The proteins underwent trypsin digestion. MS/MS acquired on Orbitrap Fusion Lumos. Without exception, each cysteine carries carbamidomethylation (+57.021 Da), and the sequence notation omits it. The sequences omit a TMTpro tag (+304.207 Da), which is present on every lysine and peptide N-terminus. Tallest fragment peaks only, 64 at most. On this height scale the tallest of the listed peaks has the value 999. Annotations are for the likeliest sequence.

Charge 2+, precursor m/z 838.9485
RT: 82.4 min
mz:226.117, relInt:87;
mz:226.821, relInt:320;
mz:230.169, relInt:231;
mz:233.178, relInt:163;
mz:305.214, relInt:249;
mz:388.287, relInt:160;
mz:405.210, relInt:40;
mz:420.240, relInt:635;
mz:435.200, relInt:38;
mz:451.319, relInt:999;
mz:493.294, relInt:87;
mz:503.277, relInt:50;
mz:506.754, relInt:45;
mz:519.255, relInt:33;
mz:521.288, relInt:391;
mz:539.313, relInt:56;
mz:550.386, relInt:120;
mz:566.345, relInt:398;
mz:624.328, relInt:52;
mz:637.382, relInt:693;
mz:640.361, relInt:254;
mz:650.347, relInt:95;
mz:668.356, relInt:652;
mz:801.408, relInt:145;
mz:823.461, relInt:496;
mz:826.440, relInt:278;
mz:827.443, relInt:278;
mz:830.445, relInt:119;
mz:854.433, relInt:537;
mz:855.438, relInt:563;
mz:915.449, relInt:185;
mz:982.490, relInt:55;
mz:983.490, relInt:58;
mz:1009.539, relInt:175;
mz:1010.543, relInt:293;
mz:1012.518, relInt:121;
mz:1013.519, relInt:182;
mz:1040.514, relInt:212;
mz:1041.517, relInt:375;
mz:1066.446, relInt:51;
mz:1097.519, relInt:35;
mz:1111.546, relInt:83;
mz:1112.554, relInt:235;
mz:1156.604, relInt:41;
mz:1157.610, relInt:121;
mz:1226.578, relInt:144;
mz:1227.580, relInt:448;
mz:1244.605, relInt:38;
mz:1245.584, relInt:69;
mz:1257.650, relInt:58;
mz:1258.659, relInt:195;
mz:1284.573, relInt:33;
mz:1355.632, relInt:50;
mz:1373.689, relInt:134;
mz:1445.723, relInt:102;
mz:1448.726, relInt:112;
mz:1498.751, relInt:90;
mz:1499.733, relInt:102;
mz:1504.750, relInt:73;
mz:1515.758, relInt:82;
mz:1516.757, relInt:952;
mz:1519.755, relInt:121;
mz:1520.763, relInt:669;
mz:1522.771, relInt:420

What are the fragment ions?
305.21 whole tag
420.24 b1
435.20 int TFW
451.32 y1
493.29 a2
503.28 b2-H2O
521.29 b2
566.35 y2
637.38 y3
640.36 a3
650.35 b3-H2O
668.36 b3
823.46 y4
826.44 a4
827.44 a4 isotope
854.43 b4
855.44 b4 isotope
1009.54 y5
1012.52 a5
1040.51 b5
1111.55 b6
1156.60 y6
1226.58 b7
1257.65 y7

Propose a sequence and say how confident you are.
1. DTFWWADK (99%)

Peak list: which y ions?
y1, y2, y3, y4, y5, y6 and y7.

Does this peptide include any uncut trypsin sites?
None present.

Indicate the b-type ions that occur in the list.
b1, b2, b3, b4, b5, b6 and b7.

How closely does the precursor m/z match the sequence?
Calculated m/z: 838.9500; error: -1.8 ppm.